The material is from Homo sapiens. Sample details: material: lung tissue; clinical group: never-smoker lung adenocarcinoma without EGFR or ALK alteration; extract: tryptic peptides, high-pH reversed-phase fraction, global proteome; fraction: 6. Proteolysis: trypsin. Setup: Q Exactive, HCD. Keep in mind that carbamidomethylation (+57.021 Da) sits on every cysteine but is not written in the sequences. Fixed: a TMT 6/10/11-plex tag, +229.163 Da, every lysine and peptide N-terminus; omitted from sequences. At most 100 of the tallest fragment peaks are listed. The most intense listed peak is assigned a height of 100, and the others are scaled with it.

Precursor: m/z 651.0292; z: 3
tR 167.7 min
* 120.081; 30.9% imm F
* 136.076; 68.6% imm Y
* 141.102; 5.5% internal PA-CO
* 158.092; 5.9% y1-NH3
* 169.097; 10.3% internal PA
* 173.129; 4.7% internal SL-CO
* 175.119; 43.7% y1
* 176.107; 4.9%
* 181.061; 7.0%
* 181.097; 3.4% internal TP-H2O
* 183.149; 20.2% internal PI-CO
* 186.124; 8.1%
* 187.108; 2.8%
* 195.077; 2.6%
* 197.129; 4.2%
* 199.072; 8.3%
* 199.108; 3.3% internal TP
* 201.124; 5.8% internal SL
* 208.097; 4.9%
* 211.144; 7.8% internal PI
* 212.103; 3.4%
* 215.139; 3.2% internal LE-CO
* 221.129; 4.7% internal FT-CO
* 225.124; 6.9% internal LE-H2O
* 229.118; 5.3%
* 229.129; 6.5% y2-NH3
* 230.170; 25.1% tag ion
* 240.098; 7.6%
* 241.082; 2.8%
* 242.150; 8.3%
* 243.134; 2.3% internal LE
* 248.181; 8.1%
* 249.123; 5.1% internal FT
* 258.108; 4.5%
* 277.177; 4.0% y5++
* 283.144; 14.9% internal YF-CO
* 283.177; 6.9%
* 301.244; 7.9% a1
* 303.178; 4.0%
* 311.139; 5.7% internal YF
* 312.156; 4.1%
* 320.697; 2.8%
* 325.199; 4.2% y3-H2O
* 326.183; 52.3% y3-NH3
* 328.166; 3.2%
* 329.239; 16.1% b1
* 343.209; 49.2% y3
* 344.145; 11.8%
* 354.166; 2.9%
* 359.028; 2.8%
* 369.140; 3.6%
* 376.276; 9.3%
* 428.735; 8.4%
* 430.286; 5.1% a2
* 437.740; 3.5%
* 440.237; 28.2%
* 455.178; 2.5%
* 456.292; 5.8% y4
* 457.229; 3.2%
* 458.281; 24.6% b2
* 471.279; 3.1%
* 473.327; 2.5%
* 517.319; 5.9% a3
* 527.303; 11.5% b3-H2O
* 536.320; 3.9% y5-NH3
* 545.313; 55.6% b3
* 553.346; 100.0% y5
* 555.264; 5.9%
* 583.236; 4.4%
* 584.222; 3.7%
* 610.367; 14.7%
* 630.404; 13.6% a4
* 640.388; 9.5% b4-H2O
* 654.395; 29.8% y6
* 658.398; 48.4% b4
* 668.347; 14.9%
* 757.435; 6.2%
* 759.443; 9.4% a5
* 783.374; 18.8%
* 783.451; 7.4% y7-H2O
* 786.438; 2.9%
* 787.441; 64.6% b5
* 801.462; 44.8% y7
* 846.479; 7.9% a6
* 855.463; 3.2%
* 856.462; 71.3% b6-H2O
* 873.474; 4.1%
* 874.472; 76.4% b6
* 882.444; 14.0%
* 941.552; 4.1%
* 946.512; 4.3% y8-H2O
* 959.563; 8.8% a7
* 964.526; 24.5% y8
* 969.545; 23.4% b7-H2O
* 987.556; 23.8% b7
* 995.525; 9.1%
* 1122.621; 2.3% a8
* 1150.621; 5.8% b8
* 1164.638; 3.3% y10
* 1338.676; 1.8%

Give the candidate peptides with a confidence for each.
1. VESLESLYFTPIPAR, probability 99%

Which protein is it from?
Nuclear mitotic apparatus protein 1 (NUMA1, Q14980), residues 1767 to 1781.

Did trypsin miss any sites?
No missed cleavages.

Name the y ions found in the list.
y1, y3, y4, y5, y6, y7, y8 and y10.

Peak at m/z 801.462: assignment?
The ion y7 accounts for m/z 801.462: the last 7 residues (FTPIPAR), charge 1+.